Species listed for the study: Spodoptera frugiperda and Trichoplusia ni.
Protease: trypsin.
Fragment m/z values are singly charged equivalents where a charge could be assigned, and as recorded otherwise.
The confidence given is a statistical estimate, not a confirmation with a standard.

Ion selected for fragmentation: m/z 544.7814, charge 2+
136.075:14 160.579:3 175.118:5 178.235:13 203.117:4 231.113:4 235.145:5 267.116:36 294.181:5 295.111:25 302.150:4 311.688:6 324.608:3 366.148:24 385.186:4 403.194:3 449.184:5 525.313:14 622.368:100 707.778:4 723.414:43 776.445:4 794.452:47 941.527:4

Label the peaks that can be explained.
y1 +R 175.118
y5 525.313
y6 +P 622.368
y6^2+ 311.688
y7 +T 723.414
y8 +A 794.452
y9 +F 941.527
b2 +M[Oxidation]F 295.111
b3 +A 366.148
y8-H2O 776.445
b2-CH4SO 231.113
b3-CH4SO 302.150
b4-H2O 449.184
a2 267.116

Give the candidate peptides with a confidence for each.
M[Oxidation]FATPPPGVR, high

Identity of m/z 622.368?
m/z 622.368 represents y6, namely the last 6 residues (PPPGVR), charge 1+.

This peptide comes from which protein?
ATP-dependent RNA helicase DHX30-like (LOC113499703, A0A7E5W767, Trichoplusia ni), residues 592 to 601.